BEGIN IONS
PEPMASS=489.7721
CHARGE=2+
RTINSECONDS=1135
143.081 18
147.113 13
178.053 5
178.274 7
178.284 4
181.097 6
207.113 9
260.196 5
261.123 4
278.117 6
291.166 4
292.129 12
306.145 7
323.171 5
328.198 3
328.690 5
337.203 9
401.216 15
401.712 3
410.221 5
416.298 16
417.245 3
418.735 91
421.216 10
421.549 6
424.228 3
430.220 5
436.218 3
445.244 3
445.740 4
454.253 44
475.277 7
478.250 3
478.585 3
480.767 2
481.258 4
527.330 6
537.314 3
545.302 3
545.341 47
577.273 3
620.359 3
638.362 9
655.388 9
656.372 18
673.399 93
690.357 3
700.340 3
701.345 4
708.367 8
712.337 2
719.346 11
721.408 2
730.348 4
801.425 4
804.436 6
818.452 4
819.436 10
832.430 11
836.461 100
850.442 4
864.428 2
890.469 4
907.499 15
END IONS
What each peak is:
y1 +K	147.11
y2 +L	260.20
y3 +R	416.30
y4 +E	545.34
y5 +Q	673.40
y5^2	337.20
y6 +Y	836.46
y6^2	418.74
y7 +A	907.50
y7^2	454.25
b2 +AA	143.08
b3 +Y	306.15
b6 +QER	719.35
b7 +L	832.43
y4-18	527.33
y5-18	655.39
y5-17	656.37
y5-18^2	328.20
y5-17^2	328.69
y6-18	818.45
y6-17	819.44
y6-17^2	410.22
y7-17	890.47
y7-18^2	445.24
y7-17^2	445.74
a7	804.44
precursor-18^2	480.77
precursor-17^2	481.26
internal-YQ	292.13
internal-YQER	577.27
Candidates:
1. AAYQERLK	0.99
Modifications: none | Molecular formula: C43H71N13O13 | Calculated mass: 977.5294 Da | Bonds covered: 7 of 7 | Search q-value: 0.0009 | Peptide ends: one end was not made by the enzyme

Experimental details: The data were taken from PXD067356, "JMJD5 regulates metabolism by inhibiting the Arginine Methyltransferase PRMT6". Species in the dataset: Homo sapiens and Mus musculus. Conditions of this sample: genotype: JMJD5 catalytically dead mutant. Digestion enzyme: trypsin. The instrument was Orbitrap Fusion Lumos, and the fragmentation method was HCD.